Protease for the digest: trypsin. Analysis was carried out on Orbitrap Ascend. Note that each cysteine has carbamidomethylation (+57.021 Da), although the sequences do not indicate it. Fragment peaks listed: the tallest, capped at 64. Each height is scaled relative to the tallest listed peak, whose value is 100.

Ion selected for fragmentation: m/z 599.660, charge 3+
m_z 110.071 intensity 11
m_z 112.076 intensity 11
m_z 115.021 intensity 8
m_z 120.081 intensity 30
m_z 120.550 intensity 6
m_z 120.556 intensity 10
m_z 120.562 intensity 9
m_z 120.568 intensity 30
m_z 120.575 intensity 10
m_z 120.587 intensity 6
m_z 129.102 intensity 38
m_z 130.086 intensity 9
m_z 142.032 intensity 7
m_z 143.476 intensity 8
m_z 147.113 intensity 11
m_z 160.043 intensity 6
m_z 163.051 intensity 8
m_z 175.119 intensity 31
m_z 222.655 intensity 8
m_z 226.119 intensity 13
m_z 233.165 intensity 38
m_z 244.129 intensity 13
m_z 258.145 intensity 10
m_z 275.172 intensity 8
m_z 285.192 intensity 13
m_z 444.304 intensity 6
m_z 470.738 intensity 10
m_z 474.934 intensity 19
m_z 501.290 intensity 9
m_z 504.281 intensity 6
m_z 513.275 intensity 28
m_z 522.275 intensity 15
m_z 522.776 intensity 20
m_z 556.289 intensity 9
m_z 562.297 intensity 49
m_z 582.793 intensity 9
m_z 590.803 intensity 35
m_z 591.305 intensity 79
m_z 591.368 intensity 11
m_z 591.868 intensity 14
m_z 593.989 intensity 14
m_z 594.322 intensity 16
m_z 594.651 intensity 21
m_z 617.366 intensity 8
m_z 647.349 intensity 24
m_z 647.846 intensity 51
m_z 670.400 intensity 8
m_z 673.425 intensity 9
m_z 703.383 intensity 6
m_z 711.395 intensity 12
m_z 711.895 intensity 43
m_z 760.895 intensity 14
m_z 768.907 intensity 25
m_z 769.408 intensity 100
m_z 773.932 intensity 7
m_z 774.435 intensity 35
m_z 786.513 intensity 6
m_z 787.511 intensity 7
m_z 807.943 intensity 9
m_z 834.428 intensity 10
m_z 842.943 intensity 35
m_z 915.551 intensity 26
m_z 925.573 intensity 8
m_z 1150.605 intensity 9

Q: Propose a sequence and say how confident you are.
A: LFDKIHCVNPEIRR (confidence 0.99)

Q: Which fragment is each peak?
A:
110.071	imm. H
120.081	imm. F
175.119	y1
222.655	y3++
233.165	a2
244.129	b4-NH3++
444.304	y3
504.281	b4
522.275	y8++
590.803	y9++
617.366	b5
647.349	y10++
670.400	y5
711.395	y11++
768.907	y12++

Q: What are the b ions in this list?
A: b4 and b5.

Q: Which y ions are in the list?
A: y1, y3, y5, y8, y9, y10, y11 and y12.

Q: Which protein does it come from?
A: Chromosome condensation protein dpy-27 (dpy-27, P48996), residues 702 to 715.

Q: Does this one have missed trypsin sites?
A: Cleavage did not occur after K4 and R13; the total is 2.